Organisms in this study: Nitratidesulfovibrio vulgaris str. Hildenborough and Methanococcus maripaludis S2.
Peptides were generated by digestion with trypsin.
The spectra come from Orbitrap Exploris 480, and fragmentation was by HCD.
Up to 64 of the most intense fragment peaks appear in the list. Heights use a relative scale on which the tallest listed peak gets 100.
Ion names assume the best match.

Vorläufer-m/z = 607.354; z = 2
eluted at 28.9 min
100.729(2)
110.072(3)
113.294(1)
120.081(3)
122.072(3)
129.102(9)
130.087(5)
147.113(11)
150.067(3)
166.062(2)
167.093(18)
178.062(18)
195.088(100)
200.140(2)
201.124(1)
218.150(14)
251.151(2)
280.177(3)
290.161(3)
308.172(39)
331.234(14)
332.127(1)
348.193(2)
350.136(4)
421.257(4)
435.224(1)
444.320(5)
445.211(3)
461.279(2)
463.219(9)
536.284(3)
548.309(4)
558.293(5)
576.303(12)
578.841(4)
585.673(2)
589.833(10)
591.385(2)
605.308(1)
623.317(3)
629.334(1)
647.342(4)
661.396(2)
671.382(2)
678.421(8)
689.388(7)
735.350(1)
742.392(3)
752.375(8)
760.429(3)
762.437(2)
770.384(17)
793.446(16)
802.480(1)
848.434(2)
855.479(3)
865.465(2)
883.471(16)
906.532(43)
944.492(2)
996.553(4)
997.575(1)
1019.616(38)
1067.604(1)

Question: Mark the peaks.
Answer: {"147.113": "y1 +K", "218.150": "y2 +A", "331.234": "y3 +L", "444.320": "y4 +I", "591.385": "y5 +F", "678.421": "y6 +S", "793.446": "y7 +D", "906.532": "y8 +I", "1019.616": "y9 +I", "578.841": "y10^2 +H", "195.088": "b2 +GH", "308.172": "b3 +I", "421.257": "b4 +I", "536.284": "b5 +D", "623.317": "b6 +S", "770.384": "b7 +F", "883.471": "b8 +I", "996.553": "b9 +L", "129.102": "y1-H2O", "130.087": "y1-NH3", "200.140": "y2-H2O", "201.124": "y2-NH3", "661.396": "y6-NH3", "290.161": "b3-H2O", "605.308": "b6-H2O", "752.375": "b7-H2O", "865.465": "b8-H2O", "167.093": "a2", "280.177": "a3", "742.392": "a7", "855.479": "a8", "251.151": "HI internal", "332.127": "DSF-H2O internal", "348.193": "SFI internal", "350.136": "DSF internal", "461.279": "SFIL internal", "463.219": "IDSF internal", "110.072": "immonium H", "120.081": "immonium F"}

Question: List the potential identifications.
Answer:
1) GHIIDSFILAK [confident, 99%]